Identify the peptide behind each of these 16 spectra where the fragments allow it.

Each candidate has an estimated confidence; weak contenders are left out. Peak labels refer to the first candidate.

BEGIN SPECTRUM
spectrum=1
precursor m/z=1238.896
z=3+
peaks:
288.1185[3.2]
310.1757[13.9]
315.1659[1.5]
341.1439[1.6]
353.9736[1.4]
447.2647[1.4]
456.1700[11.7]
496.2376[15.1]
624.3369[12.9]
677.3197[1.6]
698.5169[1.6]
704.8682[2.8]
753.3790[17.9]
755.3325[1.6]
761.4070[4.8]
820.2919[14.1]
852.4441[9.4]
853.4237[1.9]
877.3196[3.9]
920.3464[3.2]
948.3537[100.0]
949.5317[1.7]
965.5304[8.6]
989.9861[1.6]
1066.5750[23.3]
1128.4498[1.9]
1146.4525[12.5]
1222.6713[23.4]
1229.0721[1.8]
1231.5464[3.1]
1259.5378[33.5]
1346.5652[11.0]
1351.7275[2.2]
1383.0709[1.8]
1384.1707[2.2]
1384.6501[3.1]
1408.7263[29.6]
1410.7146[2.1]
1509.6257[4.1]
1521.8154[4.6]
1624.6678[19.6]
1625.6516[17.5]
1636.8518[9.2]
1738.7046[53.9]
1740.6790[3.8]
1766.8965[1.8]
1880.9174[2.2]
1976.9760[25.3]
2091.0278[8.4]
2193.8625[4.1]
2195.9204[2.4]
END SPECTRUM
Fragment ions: y2+ = 310.1757, y4+ = 496.2376, y5+ = 624.3369, y6+ = 753.3790, y7+ = 852.4441, y8+ = 965.5304, y9+ = 1066.5750, y11+ = 1222.6713, y12+ = 1351.7275, y13+ = 1408.7263, y13++ = 704.8682, y14+ = 1521.8154, y14++ = 761.4070, y15+ = 1636.8518, y18+ = 1976.9760, y19+ = 2091.0278, y25++ = 1384.1707, b6+ = 820.2919, b7+ = 877.3196, b8+ = 948.3537, b10+ = 1146.4525, b11+ = 1259.5378, b12+ = 1346.5652, b13+ = 1509.6257, b13++ = 755.3325, b14+ = 1624.6678, b15+ = 1738.7046, b19+ = 2193.8625, b10-H2O+ = 1128.4498, a11+ = 1231.5464, int. EKG = 315.1659, int. PNE = 341.1439, int. PNED = 456.1700
Rank 1: C(pyrocam)ERDFEGAPTLSYDNPNEDLGEGVTLVEKGEYK
Reliability: 70%
Not ruled out: other (confidence 30%)

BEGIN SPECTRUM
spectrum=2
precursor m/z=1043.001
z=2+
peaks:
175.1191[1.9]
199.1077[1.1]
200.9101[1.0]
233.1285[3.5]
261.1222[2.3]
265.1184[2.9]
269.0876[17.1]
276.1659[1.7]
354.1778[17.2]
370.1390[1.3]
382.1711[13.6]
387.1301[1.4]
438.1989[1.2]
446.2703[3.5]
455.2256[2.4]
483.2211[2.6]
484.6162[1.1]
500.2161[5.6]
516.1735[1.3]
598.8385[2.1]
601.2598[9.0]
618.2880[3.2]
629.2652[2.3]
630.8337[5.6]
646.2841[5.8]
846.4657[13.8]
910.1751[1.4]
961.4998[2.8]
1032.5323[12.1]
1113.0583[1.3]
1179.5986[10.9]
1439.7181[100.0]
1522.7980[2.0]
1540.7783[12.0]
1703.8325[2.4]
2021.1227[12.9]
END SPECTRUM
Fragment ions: y1+ = 175.1191, y2+ = 276.1659, y4+ = 446.2703, y8+ = 846.4657, y9+ = 961.4998, y10+ = 1032.5323, y11+ = 1179.5986, y13+ = 1439.7181, y14+ = 1540.7783, y15+ = 1703.8325, b3+ = 269.0876, b4+ = 382.1711, b6+ = 646.2841, b6-NH3+ = 629.2652, a4+ = 354.1778, a6+ = 618.2880, int. TP = 199.1077, int. PY-CO = 233.1285, int. PY = 261.1222, int. YT = 265.1184
Rank 1: N(-nh3)GNIYTPYFADSALEGITR
Reliability: 35%
Not ruled out: NGN(-nh3)IYTPYFADSALEGITR (confidence 35%); other (confidence 30%)

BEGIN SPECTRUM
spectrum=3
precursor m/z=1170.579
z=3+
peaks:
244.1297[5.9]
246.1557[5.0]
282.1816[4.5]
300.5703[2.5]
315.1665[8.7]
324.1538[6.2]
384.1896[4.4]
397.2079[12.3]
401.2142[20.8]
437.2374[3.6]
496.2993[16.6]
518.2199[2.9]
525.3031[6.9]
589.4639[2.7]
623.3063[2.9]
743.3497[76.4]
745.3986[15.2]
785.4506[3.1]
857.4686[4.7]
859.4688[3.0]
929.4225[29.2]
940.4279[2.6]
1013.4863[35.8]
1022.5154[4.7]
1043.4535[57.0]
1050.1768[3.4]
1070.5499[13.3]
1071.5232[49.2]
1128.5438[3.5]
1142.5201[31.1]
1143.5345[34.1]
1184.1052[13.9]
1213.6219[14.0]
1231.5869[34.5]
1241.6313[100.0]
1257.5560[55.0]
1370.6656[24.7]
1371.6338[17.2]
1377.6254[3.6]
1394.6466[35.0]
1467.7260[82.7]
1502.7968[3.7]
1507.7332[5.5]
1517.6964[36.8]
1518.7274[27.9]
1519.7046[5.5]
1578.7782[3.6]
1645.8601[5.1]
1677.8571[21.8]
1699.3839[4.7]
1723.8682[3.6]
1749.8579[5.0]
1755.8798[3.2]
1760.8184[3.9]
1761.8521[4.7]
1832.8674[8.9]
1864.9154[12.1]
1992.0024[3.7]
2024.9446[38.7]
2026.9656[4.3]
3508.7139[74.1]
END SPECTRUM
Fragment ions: y3+ = 401.2142, y6+ = 743.3497, y8+ = 929.4225, y9+ = 1043.4535, y10+ = 1142.5201, y11+ = 1257.5560, y13+ = 1517.6964, y15+ = 1760.8184, b7+ = 745.3986, b10+ = 1071.5232, b11+ = 1128.5438, b12+ = 1241.6313, b14+ = 1467.7260, b16+ = 1677.8571, b19+ = 1992.0024, b22++ = 1184.1052, y3-NH3+ = 384.1896, y18-NH3+ = 2024.9446, precursor+ = 3508.7139, int. DK = 244.1297, int. PIA = 282.1816, int. ADK = 315.1665, int. PEP = 324.1538, int. GLPE = 397.2079, int. LPEP = 437.2374, int. PIADK = 525.3031, int. PEPIAD = 623.3063
Rank 1: VFDGLGRPNDGLPEPIADKFLDVNGEPMNPER at M+1
Reliability: 90%
Not ruled out: -
Modifications: none
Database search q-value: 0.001
Protein: A-type ATP synthase subunit B (atpB, A0A060HSU8)

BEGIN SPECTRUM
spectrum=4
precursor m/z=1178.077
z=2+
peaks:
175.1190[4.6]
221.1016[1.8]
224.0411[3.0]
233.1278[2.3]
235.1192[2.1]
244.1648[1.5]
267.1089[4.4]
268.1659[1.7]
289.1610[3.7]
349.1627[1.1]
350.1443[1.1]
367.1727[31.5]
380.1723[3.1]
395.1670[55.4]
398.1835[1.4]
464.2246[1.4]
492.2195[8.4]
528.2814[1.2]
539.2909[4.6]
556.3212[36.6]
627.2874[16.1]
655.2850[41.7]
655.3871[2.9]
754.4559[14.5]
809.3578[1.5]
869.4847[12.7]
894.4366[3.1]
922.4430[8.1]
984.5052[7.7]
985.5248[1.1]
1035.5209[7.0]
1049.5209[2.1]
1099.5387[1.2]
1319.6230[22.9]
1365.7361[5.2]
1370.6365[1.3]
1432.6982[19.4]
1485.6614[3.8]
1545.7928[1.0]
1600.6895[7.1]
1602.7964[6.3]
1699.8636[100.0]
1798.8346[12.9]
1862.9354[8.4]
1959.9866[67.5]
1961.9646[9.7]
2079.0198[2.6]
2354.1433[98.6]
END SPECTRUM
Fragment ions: y1+ = 175.1190, y2+ = 289.1610, y5+ = 556.3212, y6+ = 655.3871, y7+ = 754.4559, y8+ = 869.4847, y9+ = 984.5052, y10+ = 1099.5387, y12+ = 1319.6230, y13+ = 1432.6982, y14+ = 1545.7928, y15+ = 1602.7964, y16+ = 1699.8636, y17+ = 1862.9354, y18+ = 1959.9866, b4+ = 395.1670, b5+ = 492.2195, b6+ = 655.2850, b8+ = 809.3578, b9+ = 922.4430, b10+ = 1035.5209, b13+ = 1370.6365, b14+ = 1485.6614, b15+ = 1600.6895, b17+ = 1798.8346, y5-NH3+ = 539.2909, y19-H2O+ = 2079.0198, a4+ = 367.1727, a5+ = 464.2246, a6+ = 627.2874, precursor+ = 2354.1433, int. HP = 235.1192, int. EH = 267.1089, int. PGI = 268.1659, int. HPY = 398.1835, int. PYPGI = 528.2814
Rank 1: AGEHPYPGIIGYDDDVVPAVNR at M+1
Reliability: 99%
Not ruled out: -
Modifications: none
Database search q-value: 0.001
Protein: Putative Mg-chelatase subunit (NVIE_008220, A0A060HIB4)

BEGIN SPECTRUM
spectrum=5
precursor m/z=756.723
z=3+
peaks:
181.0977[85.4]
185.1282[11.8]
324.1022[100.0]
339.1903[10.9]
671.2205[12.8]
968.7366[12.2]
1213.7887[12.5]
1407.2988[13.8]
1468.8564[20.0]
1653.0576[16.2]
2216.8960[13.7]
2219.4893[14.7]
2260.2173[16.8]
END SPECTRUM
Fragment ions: y13+ = 1468.8564, b2+ = 324.1022, b5+ = 671.2205
Rank 1: YC(cam)MDTKPLIDNDRLAVSKK at M+1
Reliability: 60%
Not ruled out: other (confidence 40%)

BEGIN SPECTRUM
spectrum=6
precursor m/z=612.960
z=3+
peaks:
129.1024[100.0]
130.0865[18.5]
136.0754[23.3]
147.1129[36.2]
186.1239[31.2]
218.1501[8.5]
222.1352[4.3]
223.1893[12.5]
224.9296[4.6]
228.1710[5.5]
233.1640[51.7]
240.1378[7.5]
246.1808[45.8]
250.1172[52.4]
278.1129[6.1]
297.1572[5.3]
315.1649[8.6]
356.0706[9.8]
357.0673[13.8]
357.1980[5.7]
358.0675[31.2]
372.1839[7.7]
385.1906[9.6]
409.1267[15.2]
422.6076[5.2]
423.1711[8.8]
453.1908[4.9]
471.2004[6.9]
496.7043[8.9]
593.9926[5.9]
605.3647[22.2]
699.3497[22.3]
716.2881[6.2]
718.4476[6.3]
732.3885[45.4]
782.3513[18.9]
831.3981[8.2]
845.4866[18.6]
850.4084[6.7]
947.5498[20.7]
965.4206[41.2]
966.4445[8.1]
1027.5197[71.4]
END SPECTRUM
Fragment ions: y1+ = 147.1129, y2+ = 218.1501, y7+ = 732.3885, b4+ = 409.1267, b7+ = 716.2881, b8++ = 423.1711, b9++ = 496.7043, y1-H2O+ = 129.1024, y1-NH3+ = 130.0865
Rank 1: C(pyrocam)GAHLGHEFIGENLTAK
Reliability: 35%
Not ruled out: other (confidence 65%)

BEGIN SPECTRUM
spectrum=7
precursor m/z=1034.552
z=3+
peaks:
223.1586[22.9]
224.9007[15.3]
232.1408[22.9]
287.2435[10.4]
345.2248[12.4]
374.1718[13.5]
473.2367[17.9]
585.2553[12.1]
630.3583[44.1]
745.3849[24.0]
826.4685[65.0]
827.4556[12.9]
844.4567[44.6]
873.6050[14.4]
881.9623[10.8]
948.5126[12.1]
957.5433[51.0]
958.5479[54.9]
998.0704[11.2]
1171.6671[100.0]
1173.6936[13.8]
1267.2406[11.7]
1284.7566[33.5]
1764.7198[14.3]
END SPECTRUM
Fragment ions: y2+ = 232.1408, y3+ = 345.2248, y6+ = 630.3583, y7+ = 745.3849, y8+ = 844.4567, y9+ = 957.5433, y11+ = 1171.6671, y12+ = 1284.7566, b8+ = 826.4685, int. PFE = 374.1718, int. EVPF = 473.2367, y9+ M+1 = 958.5479
Rank 1: TPTLGKEVPFEVSESGSAITLLVDEGVIGR at M+1
Reliability: 90%
Not ruled out: -
Modifications: none
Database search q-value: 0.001
Protein: Putative PilT domain protein/Type II secretion system protein E (NVIE_007780, A0A060HP73)

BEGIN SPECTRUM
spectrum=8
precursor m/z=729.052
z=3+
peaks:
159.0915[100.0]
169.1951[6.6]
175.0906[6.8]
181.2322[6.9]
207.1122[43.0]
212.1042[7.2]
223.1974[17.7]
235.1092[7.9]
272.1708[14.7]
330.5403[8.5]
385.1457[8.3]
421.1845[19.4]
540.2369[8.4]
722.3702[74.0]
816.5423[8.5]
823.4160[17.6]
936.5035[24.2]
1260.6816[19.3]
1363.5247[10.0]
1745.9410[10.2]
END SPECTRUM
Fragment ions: y6+ = 722.3702, y7+ = 823.4160, y8+ = 936.5035, y12+ = 1260.6816, b2+ = 235.1092, b3+ = 421.1845, b16+ = 1745.9410, a2+ = 207.1122, int. PGG = 212.1042, immonium W = 159.0915
Rank 1: SFWYVLQPGGILTPVSEYK at M+1
Reliability: 90%
Not ruled out: -
Modifications: none
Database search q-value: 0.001
Protein: Threonine--tRNA ligase (thrS, A0A060HL75)

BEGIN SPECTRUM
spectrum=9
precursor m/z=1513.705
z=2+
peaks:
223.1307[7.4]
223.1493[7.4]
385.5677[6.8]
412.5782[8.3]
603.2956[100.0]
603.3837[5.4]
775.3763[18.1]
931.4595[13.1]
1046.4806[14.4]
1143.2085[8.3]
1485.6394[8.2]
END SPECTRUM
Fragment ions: y5+ = 603.2956, y7+ = 775.3763, y9+ = 931.4595, y10+ = 1046.4806
Rank 1: NVNDSM(ox)PAYC(cam)VSQALSLLDGVTAPAQC(cam)K at M+1
Reliability: 50%
Not ruled out: other (confidence 50%)

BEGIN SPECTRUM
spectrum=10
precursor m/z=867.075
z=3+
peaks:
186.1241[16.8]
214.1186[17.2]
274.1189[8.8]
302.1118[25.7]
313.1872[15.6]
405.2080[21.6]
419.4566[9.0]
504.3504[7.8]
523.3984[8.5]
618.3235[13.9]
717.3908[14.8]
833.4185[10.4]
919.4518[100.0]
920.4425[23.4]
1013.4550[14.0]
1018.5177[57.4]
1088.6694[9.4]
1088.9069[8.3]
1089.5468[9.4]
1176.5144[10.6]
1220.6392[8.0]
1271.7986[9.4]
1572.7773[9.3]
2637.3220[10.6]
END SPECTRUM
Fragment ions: y4+ = 405.2080, y6+ = 618.3235, y7+ = 717.3908, y9+ = 919.4518, y10+ = 1018.5177, y11+ = 1089.5468, b2+ = 302.1118, b9+ = 1013.4550, b10+ = 1176.5144, a2+ = 274.1189, int. NV-CO = 186.1241, int. NV = 214.1186, int. VNV = 313.1872
Rank 1: DWANELANVYADM(ox)AVSDVNVSGNK at M+1
Reliability: 90%
Not ruled out: -
Modifications: oxidation on M13
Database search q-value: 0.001
Protein: Uncharacterized protein (NVIE_027300, A0A060HVE3)

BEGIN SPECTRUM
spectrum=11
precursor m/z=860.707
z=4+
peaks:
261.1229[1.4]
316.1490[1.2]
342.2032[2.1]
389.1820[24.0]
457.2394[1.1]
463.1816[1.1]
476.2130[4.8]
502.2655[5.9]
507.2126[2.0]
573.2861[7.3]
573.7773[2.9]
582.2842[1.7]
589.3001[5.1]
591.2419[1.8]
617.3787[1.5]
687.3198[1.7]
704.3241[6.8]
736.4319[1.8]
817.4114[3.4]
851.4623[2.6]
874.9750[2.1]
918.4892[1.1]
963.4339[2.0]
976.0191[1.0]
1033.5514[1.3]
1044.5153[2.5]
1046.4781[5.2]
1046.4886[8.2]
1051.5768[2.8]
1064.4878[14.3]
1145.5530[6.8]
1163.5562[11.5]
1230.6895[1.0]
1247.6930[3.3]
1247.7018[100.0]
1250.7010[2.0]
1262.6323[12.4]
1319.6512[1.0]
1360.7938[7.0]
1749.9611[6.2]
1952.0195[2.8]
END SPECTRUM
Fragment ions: y6+ = 736.4319, y7+ = 851.4623, y9+ = 1051.5768, y11+ = 1247.7018, y12+ = 1360.7938, y15++ = 874.9750, y16++ = 918.4892, y17++ = 976.0191, b4+ = 507.2126, b8+ = 963.4339, b9+ = 1064.4878, b10+ = 1163.5562, b10++ = 582.2842, b11+ = 1262.6323, y9-H2O+ = 1033.5514, y11-NH3+ = 1230.6895, b9-H2O+ = 1046.4781, b10-H2O+ = 1145.5530, b10-H2O++ = 573.2861, b10-NH3++ = 573.7773, int. PY = 261.1229, int. LDS = 316.1490, int. LLD = 342.2032, int. PYQ = 389.1820, int. KQEA = 457.2394, int. DSPY = 463.1816, int. SPYQ = 476.2130, int. PYQI = 502.2655
Rank 1: VDYEKQEATVVLLDSPYQIPVTVDANYLKK at M+1
Reliability: 90%
Not ruled out: -
Modifications: none
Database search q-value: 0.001
Protein: Transcription elongation factor Spt5 (nusG, A0A060HBV1)

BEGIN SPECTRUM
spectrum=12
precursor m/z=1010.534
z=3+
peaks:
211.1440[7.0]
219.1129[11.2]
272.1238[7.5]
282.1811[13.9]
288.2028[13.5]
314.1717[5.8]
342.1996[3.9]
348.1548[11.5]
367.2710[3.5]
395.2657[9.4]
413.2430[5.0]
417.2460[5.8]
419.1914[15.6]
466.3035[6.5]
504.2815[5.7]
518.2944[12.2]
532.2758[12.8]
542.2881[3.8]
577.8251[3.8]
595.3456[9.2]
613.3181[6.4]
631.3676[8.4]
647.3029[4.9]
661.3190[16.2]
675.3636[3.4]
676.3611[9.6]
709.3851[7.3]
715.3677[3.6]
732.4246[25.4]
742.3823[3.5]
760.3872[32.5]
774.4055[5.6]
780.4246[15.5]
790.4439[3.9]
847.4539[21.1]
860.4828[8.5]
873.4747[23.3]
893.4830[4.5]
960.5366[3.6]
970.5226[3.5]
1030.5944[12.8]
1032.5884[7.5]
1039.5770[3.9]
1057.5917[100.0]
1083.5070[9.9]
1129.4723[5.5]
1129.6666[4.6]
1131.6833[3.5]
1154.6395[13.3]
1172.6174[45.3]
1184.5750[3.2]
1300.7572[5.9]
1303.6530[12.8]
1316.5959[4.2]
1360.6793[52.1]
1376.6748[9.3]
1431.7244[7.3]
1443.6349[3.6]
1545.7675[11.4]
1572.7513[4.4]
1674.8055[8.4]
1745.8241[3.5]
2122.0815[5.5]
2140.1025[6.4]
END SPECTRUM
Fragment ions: y2+ = 288.2028, y3+ = 417.2460, y4+ = 518.2944, y6+ = 732.4246, y7+ = 847.4539, y8+ = 960.5366, y9+ = 1057.5917, y10+ = 1172.6174, y12+ = 1376.6748, b2+ = 219.1129, b3+ = 348.1548, b4+ = 419.1914, b5+ = 532.2758, b6+ = 661.3190, b7+ = 760.3872, b8+ = 873.4747, b9+ = 970.5226, b11+ = 1154.6395, y9-H2O+ = 1039.5770, b7-H2O+ = 742.3823, a5+ = 504.2815, int. IP = 211.1440, int. AEA = 272.1238, int. PLA = 282.1811, int. EAL = 314.1717, int. LEV = 342.1996, int. IPLA = 395.2657, int. PLALA = 466.3035, int. PLALAE = 595.3456
Rank 1: FAEALEVIPLALAENAGM(ox)DPIDTLTELR at M+1
Reliability: 55%
Not ruled out: FAEALEVIP(ox)LALAENAGMDPIDTLTELR at M+1 (confidence 30%); other (confidence 15%)
Protein: Archaeal thermosome (thsA, A0A060HVX6)

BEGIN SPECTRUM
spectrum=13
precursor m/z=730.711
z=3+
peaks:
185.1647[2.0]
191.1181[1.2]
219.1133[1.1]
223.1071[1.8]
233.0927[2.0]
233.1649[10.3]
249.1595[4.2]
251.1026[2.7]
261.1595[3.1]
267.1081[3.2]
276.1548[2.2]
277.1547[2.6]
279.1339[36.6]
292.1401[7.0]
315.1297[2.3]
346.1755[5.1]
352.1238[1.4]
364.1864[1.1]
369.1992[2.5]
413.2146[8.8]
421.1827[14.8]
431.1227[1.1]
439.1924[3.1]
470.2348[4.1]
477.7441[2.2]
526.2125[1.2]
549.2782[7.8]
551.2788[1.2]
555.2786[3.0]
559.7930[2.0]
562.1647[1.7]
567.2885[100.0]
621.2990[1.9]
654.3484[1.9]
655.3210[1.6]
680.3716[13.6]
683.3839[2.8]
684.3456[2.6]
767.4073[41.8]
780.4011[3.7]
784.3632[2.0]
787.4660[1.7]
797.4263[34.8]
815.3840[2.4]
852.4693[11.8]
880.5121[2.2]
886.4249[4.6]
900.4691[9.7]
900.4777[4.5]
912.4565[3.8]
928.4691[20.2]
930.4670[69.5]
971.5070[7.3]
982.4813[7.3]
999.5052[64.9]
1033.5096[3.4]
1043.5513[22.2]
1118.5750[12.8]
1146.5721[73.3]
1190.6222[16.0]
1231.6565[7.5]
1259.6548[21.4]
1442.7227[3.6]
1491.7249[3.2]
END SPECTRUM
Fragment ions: y2+ = 276.1548, y3+ = 413.2146, y4+ = 470.2348, y5+ = 567.2885, y6+ = 680.3716, y7+ = 767.4073, y8+ = 930.4670, y9+ = 1043.5513, y10+ = 1190.6222, b6+ = 683.3839, b7+ = 797.4263, b8+ = 928.4691, b9+ = 999.5052, b10+ = 1146.5721, b11+ = 1259.6548, y5-H2O+ = 549.2782, y8-H2O+ = 912.4565, b7-NH3+ = 780.4011, b9-NH3+ = 982.4813, a8+ = 900.4691, a9+ = 971.5070, a10+ = 1118.5750, a11+ = 1231.6565, int. AF-CO = 191.1181, int. AF = 219.1133, int. YS-CO = 223.1071, int. YS-H2O = 233.0927, int. FI-CO = 233.1649, int. IY-CO = 249.1595, int. YS = 251.1026, int. FI = 261.1595, int. HE = 267.1081, int. IY = 277.1547, int. PGH = 292.1401, int. IYS-H2O = 346.1755, int. IYS = 364.1864, int. PGHE = 421.1827
Rank 1: LADRLNNMAFIYSLPGHEK at M+1
Reliability: 99%
Not ruled out: -
Modifications: none
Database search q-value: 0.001
Protein: Putative guanosine polyphosphate pyrophosphohydrolase/synthetase (NVIE_011070, A0A060HP45)

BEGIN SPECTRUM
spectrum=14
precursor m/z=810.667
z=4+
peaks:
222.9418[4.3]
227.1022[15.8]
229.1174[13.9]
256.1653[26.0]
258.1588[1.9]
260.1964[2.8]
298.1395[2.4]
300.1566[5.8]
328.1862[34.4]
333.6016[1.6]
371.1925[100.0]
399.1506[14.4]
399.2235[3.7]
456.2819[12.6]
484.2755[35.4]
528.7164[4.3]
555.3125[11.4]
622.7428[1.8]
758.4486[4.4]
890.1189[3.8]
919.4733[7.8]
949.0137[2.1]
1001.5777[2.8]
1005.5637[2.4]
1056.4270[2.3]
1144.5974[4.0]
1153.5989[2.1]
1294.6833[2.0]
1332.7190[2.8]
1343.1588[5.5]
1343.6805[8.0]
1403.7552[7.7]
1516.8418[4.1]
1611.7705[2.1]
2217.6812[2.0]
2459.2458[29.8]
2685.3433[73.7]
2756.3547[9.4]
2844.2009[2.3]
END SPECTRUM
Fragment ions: y2+ = 260.1964, y7+ = 758.4486, y9+ = 1001.5777, y12+ = 1332.7190, y13+ = 1403.7552, y14+ = 1516.8418, y22+ = 2459.2458, y24+ = 2685.3433, y24++ = 1343.1588, y25+ = 2756.3547, y25+++ = 919.4733, b2+ = 256.1653, b3+ = 371.1925, b4+ = 484.2755, b5+ = 555.3125, a4+ = 456.2819, int. PE = 227.1022, int. DI = 229.1174, int. APE = 298.1395, int. DIA = 300.1566, int. VDI = 328.1862, int. PEGD = 399.1506, int. VDIA = 399.2235
Rank 1: (carb)-LVDIAPEGDYDIEHIIATTEKDGNKAQLK
Reliability: 40%
Not ruled out: other (confidence 60%)

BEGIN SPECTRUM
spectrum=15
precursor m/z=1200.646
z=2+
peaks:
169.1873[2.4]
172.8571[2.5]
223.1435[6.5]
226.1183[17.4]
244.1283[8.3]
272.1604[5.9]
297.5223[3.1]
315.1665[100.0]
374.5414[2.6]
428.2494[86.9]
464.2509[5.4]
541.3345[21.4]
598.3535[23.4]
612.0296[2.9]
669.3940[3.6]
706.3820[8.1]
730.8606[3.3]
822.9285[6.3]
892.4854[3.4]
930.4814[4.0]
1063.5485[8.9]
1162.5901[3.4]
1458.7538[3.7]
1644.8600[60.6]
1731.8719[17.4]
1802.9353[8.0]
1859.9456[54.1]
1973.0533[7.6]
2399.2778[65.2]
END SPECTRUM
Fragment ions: y4+ = 464.2509, y6+ = 706.3820, y8+ = 892.4854, y10+ = 1063.5485, y16+ = 1644.8600, y16++ = 822.9285, y17+ = 1731.8719, y18+ = 1802.9353, y19+ = 1859.9456, y19++ = 930.4814, y20+ = 1973.0533, b2+ = 244.1283, b3+ = 315.1665, b4+ = 428.2494, b5+ = 541.3345, b6+ = 598.3535, b7+ = 669.3940, b2-H2O+ = 226.1183
Rank 1: (carb)-SIALIGASPEAGKVGNSVLESMVK
Reliability: 40%
Not ruled out: other (confidence 60%)

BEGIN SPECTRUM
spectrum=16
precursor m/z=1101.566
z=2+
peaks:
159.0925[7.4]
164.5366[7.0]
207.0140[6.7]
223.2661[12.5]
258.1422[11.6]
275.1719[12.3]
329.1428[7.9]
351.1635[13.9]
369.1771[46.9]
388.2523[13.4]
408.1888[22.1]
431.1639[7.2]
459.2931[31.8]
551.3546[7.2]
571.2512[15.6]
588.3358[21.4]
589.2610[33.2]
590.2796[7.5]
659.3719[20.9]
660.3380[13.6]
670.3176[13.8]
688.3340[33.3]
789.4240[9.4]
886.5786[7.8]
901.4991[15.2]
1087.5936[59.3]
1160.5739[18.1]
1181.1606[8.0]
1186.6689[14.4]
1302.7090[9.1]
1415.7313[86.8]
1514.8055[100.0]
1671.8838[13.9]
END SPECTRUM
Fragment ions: y2+ = 275.1719, y3+ = 388.2523, y4+ = 459.2931, y5+ = 588.3358, y6+ = 659.3719, y8+ = 901.4991, y10+ = 1087.5936, y11+ = 1186.6689, y13+ = 1415.7313, y14+ = 1514.8055, b4+ = 369.1771, b6+ = 589.2610, b7+ = 688.3340, y2-NH3+ = 258.1422, b4-H2O+ = 351.1635, b6-H2O+ = 571.2512, b7-H2O+ = 670.3176, a7+ = 660.3380, int. VND = 329.1428
Rank 1: N(-nh3)GTLYGVVNDVSVELAEAIQK
Reliability: 70%
Not ruled out: other (confidence 30%)

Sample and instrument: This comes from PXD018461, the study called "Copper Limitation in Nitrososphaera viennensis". Taxonomy: Nitrososphaera viennensis EN76. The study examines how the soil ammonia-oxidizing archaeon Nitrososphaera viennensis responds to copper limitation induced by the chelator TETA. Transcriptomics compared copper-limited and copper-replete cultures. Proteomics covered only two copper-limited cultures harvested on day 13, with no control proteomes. Digestion protease: trypsin. Mass spectrometer used: Q Exactive Plus. Fragments with a clear isotope pattern were recalculated as singly charged ions.